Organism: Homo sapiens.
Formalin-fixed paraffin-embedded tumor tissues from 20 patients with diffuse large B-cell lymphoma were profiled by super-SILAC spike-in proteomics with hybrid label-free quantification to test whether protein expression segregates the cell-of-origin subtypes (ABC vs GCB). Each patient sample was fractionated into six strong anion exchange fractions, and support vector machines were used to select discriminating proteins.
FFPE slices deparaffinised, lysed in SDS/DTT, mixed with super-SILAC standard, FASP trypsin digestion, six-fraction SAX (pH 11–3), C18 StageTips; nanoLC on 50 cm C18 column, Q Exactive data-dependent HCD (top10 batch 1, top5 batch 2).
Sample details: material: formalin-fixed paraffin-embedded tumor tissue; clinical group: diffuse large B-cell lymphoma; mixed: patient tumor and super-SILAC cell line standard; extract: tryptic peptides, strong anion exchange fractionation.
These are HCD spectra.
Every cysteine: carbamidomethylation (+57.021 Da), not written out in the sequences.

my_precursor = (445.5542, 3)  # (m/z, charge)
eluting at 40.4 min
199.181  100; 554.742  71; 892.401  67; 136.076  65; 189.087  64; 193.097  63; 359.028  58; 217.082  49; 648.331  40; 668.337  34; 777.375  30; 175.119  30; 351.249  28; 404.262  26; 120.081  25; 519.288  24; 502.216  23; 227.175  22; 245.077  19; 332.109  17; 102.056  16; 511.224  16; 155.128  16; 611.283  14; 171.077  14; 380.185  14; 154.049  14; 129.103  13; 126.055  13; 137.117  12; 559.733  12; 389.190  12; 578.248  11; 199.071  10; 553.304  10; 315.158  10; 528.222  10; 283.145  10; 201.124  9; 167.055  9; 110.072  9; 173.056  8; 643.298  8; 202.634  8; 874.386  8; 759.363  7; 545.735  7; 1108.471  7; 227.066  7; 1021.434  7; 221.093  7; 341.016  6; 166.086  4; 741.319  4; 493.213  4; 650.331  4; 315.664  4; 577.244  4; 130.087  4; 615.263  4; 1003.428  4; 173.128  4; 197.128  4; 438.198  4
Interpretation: LLSEDEEDTKR
P(correct): 99%
Mods: none; Chemical formula: C54H91N15O24; Calculated mass: 1333.6361 Da; Precursor neutral mass: 1333.641 Da
Annotation: 102.056 immonium E, 173.128 internal LS-CO, 175.119 y1, 189.087 internal SE-CO, 199.071 internal SE-H2O, 199.181 a2, 201.124 internal LS, 202.634 y3++, 217.082 internal SE, 227.066 internal ED-H2O, 227.175 b2, 245.077 internal ED, 315.664 y5-H2O++, 332.109 internal SED, 380.185 y6-H2O++, 389.190 y6++, 404.262 y3, 502.216 y8-H2O++, 511.224 y8++, 519.288 y4, 545.735 y9-H2O++, 554.742 y9++, 611.283 y10++, 648.331 y5, 759.363 y6-H2O, 777.375 y6, 874.386 y7-H2O, 892.401 y7, 1003.428 y8-H2O, 1021.434 y8, 1108.471 y9